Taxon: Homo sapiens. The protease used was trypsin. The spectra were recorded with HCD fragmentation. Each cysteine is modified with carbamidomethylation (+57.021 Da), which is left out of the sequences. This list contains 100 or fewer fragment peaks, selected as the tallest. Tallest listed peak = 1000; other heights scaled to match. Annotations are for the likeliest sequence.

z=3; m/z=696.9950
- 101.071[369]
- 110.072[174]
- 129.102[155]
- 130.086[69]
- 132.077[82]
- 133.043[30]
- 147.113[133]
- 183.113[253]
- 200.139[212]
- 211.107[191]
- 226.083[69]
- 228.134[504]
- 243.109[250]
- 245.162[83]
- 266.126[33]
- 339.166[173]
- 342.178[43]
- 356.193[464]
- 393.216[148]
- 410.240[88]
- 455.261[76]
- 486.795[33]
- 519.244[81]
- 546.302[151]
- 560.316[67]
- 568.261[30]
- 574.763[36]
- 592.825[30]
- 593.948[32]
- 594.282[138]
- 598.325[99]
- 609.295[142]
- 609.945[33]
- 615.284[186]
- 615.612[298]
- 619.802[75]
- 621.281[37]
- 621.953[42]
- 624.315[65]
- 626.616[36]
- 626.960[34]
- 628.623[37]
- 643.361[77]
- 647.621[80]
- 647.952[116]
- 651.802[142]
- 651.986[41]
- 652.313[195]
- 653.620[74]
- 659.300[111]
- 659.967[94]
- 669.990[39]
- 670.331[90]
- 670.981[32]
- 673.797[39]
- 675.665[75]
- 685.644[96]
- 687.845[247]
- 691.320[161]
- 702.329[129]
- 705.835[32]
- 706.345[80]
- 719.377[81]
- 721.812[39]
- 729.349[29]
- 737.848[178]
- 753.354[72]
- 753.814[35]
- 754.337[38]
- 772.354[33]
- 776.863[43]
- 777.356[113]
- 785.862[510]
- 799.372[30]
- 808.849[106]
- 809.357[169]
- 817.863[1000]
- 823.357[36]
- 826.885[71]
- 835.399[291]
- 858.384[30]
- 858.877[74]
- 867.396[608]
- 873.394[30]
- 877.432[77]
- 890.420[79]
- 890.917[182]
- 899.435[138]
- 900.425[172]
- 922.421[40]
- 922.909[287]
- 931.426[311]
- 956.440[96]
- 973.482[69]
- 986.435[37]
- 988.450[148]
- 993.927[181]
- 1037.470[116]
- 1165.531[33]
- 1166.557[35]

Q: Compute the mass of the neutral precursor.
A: With 1.00728 as the proton mass, (m/z − 1.00728) × 3 = 2087.963 Da.

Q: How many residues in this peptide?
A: It contains 17 residues.

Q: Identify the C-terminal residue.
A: That is lysine (K).

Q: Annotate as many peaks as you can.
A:
147.113	y1
624.315	y5
753.354	y6
900.425	y7
1037.470	y8
519.244	y8^2+
1165.531	y9
651.802	y10^2+
702.329	y11^2+
737.848	y12^2+
817.863	y13^2+
867.396	y14^2+
931.426	y15^2+
621.281	y15^3+
988.450	y16^2+
659.300	y16^3+
228.134	b2
356.193	b3
455.261	b4
615.284	b5
776.863	b13^2+
129.102	y1-H2O
130.086	y1-NH3
560.316	y5-CH4SO
973.482	y8-CH4SO
574.763	y9-NH3^2+
619.802	y10-CH4SO^2+
670.331	y11-CH4SO^2+
785.862	y13-CH4SO^2+
808.849	y13-H2O^2+
809.357	y13-NH3^2+
835.399	y14-CH4SO^2+
858.384	y14-H2O^2+
858.877	y14-NH3^2+
922.421	y15-H2O^2+
922.909	y15-NH3^2+
211.107	b2-NH3
339.166	b3-NH3
200.139	a2
675.665	prec-CH4SO^3+
691.320	prec-NH3^3+
243.109	NQ internal
266.126	HQ internal
342.178	NQV internal
101.071	imm Q
110.072	imm H
133.043	imm C(cam)

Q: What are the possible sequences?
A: LNQVCATHQHFESRM(ox)SK, 99%